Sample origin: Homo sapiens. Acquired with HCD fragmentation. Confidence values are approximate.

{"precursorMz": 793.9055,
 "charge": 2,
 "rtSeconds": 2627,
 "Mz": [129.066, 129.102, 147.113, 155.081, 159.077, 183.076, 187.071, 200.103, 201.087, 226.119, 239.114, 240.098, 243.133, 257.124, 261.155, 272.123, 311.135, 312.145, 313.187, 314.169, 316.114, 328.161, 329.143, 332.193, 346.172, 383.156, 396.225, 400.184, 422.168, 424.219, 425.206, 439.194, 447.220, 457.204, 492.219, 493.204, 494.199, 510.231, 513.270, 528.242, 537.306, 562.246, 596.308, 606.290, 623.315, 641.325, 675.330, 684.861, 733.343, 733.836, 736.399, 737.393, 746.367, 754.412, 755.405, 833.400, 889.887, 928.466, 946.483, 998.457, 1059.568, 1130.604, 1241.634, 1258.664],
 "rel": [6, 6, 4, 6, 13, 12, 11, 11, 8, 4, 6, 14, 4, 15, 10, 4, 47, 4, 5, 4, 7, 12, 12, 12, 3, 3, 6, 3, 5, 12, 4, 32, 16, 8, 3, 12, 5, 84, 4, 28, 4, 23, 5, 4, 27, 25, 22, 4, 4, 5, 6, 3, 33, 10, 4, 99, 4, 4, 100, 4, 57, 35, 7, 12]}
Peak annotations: 129.10 -> y1-H2O; 147.11 -> y1; 159.08 -> internal-SA; 183.08 -> b2-H2O; 187.07 -> internal-DA; 200.10 -> internal-AQ; 201.09 -> b2; 257.12 -> internal-QQ; 261.16 -> y2; 311.14 -> b3-H2O; 313.19 -> internal-QAI; 328.16 -> internal-AQQ; 329.14 -> b3; 332.19 -> y3; 439.19 -> b4-H2O; 447.22 -> y4; 457.20 -> b4; 510.23 -> b5-H2O; 528.24 -> b5; 562.25 -> y5; 623.32 -> b6-H2O; 641.33 -> b6; 675.33 -> y6; 684.86 -> y13-H2O++; 736.40 -> b7-H2O; 746.37 -> y7; 754.41 -> b7; 833.40 -> y8; 928.47 -> y9-H2O; 946.48 -> y9; 1059.57 -> y10; 1130.60 -> y11; 1241.63 -> y12-NH3; 1258.66 -> y12
Suggested sequence: EAQQAIISALDDANK
Posterior probability: 0.99
Modifications: none; Formula: C66H111N19O26; Calculated mass: 1585.7948 Da; Matched intensity: 84%; Observed mass: 1585.796 Da; Residues whose order the peaks leave open: E1-A2